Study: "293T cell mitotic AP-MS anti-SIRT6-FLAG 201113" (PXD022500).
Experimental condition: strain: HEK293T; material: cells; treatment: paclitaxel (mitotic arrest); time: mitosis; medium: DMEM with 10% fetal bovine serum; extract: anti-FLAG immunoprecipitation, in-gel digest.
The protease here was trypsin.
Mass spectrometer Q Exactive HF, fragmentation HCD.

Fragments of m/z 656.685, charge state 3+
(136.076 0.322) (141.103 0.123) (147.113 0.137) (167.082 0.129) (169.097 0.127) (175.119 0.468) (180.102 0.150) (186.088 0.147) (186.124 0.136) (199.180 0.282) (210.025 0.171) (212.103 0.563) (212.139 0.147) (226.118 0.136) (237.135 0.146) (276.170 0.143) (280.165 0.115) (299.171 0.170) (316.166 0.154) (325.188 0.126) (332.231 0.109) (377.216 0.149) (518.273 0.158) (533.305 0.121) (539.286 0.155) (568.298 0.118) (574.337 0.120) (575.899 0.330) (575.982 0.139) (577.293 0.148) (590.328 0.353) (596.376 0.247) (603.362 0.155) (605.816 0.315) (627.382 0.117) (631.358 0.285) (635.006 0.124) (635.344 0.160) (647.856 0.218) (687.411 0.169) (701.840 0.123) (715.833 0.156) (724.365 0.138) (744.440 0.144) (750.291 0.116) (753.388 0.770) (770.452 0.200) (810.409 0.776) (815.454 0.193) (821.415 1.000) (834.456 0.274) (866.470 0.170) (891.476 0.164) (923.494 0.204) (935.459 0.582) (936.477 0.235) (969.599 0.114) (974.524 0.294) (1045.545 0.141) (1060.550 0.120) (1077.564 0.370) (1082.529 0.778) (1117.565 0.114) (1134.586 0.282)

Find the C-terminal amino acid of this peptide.
That is lysine (K).

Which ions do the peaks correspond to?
[(147.11, "y(1) +K"), (332.23, "y(2) +K[Carbamidomethyl]"), (533.31, "y(4) +SN"), (590.33, "y(5) +G"), (753.39, "y(6) +Y"), (810.41, "y(7) +G"), (923.49, "y(8) +I"), (1134.59, "y(10) +PN"), (276.17, "b(2) +FK"), (574.34, "b(5) +GQI"), (687.41, "b(6) +L"), (834.46, "b(7) +M[Oxidation]"), (1045.55, "b(9) +PN"), (1117.57, "y(10)-NH3"), (316.17, "b(3)-NH3"), (770.45, "b(7)-CH4SO"), (299.17, "internal GQI"), (325.19, "internal PNI"), (136.08, "imm. Y")]

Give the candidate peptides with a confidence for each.
#1 FKGQILM[Oxidation]PNIGYGSNK[Carbamidomethyl]K - probable, 85%

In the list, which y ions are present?
y1, y2, y4, y5, y6, y7, y8 and y10.

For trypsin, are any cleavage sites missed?
missed=1; after K2.

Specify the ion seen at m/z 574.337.
The m/z 574.337 peak is b(5), meaning the first 5 residues (FKGQI), charge 1+.

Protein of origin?
Large ribosomal subunit protein eL32 (RPL32, P62910), residues 49 to 65.